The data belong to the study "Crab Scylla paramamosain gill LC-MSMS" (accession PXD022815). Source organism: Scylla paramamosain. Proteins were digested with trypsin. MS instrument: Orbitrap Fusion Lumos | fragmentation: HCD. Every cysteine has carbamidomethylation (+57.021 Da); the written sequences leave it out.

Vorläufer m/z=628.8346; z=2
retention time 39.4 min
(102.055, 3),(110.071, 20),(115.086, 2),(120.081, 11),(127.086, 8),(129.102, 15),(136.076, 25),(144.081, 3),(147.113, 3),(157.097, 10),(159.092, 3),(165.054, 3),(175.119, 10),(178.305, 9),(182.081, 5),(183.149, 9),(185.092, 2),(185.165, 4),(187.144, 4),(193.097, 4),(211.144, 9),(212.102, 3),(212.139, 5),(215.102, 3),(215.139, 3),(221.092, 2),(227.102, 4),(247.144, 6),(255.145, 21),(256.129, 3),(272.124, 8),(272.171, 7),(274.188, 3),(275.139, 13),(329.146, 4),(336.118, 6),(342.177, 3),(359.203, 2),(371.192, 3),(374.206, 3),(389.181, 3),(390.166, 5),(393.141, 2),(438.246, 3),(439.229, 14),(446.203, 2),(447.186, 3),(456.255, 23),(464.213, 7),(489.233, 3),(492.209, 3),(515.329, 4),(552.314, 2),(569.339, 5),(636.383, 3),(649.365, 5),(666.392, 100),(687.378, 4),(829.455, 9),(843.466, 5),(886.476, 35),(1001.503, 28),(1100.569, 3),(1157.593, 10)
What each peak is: {"175.119": "y1+ +R", "272.171": "y2+ +P", "359.203": "y3+ +S", "456.255": "y4+ +P", "569.339": "y5+ +L", "666.392": "y6+ +P", "829.455": "y7+ +Y", "886.476": "y8+ +G", "1001.503": "y9+ +D", "1100.569": "y10+ +V", "1157.593": "y11+ +G", "157.097": "b2+ +VG", "371.192": "b4+ +VD", "255.145": "y2-NH3+", "342.177": "y3-NH3+", "438.246": "y4-H2O+", "439.229": "y4-NH3+", "552.314": "y5-NH3+", "649.365": "y6-NH3+", "129.102": "a2+", "183.149": "int PL-CO", "185.092": "int PS", "193.097": "int GY-CO", "211.144": "int PL", "215.102": "int VD", "221.092": "int GY", "272.124": "int GVD", "329.146": "int GVDG", "336.118": "int DGY", "374.206": "int YPL", "136.076": "immonium Y"}
Ranked matches:
* VGVDGYPLPSPR | 99%
Modified residues: none
Molecular formula: C57H89N15O17
Monoisotopic mass: 1255.6561 Da
Share of listed intensity explained: 71%
Bond coverage: 11 of 11
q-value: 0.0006
Protein: Chorion peroxidase (O3P69_004221, A0AAW0UJ18)
Residues: 222-233
Order taken from the database: none